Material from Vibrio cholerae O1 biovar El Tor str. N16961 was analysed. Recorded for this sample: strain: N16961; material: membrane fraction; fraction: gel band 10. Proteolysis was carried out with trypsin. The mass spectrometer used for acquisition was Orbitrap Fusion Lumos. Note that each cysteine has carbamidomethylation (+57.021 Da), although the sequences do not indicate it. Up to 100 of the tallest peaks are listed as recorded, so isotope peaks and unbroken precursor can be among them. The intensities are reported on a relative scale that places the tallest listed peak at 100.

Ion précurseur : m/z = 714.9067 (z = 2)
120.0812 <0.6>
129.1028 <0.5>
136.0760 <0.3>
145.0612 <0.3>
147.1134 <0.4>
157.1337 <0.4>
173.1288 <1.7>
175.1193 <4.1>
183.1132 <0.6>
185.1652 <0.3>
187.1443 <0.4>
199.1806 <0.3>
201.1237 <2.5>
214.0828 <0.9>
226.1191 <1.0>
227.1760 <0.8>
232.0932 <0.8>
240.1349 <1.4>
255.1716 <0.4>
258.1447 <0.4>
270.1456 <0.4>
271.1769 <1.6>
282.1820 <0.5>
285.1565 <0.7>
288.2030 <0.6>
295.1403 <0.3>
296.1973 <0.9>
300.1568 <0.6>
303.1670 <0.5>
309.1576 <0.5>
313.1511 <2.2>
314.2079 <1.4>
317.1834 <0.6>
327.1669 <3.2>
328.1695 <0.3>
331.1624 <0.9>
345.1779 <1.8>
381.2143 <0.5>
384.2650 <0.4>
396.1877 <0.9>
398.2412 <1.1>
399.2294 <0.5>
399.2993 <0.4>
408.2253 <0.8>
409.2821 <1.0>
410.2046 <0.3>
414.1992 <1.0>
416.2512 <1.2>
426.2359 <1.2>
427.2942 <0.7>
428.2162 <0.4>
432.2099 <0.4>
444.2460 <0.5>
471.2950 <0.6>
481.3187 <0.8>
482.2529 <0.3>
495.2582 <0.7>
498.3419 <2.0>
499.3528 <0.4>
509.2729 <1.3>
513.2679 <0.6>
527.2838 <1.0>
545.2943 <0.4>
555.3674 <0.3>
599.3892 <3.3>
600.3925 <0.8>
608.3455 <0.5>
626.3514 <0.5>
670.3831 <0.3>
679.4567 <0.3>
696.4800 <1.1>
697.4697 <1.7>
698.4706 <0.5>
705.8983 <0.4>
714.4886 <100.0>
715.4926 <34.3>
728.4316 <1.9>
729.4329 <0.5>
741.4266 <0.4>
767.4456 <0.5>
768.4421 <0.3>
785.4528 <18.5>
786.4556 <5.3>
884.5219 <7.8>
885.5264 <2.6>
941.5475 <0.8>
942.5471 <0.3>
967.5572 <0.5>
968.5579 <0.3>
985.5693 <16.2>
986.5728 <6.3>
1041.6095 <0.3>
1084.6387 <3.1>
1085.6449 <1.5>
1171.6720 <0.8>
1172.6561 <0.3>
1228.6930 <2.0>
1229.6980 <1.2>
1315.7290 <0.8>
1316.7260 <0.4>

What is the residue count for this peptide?
14 residues in total.

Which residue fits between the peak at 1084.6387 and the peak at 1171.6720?
Spacing 87.0333 -> serine (S), residue mass 87.0320.

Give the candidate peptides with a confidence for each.
LSGSVTVGETPILR (secure, 99%)

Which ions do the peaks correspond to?
y1+ at 175.1193; y2+ at 288.2030; y4+ at 498.3419; y5+ at 599.3892; y6+ at 728.4316; y7+ at 785.4528; y8+ at 884.5219; y9+ at 985.5693; y10+ at 1084.6387; y11+ at 1171.6720; y12+ at 1228.6930; y13+ at 1315.7290; b2+ at 201.1237; b3+ at 258.1447; b4+ at 345.1779; b5+ at 444.2460; b6+ at 545.2943; y2-NH3+ at 271.1769; y3-NH3+ at 384.2650; y4-NH3+ at 481.3187; y7-H2O+ at 767.4456; y9-H2O+ at 967.5572; b2-H2O+ at 183.1132; b3-H2O+ at 240.1349; b4-H2O+ at 327.1669; b5-H2O+ at 426.2359; b6-H2O+ at 527.2838; b7-H2O+ at 626.3514; a2+ at 173.1288; a4+ at 317.1834; a5+ at 416.2512; parent-H2O++ at 705.8983; internal SG at 145.0612; internal IL-CO at 199.1806; internal SGS-H2O at 214.0828; internal IL at 227.1760; internal SGS at 232.0932; internal SGSV at 331.1624; b4-H2O+ isotope at 328.1695; y5+ isotope at 600.3925; y6+ isotope at 729.4329; y7-H2O+ isotope at 768.4421; y7+ isotope at 786.4556; y8+ isotope at 885.5264; y9-H2O+ isotope at 968.5579; y9+ isotope at 986.5728; y10+ isotope at 1085.6449; y12+ isotope at 1229.6980; y13+ isotope at 1316.7260

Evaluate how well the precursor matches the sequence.
+0.3 ppm, based on a calculated m/z of 714.9065.

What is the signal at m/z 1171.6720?
m/z 1171.6720 is identified as y11+, representing the last 11 residues (SVTVGETPILR), charge 1+.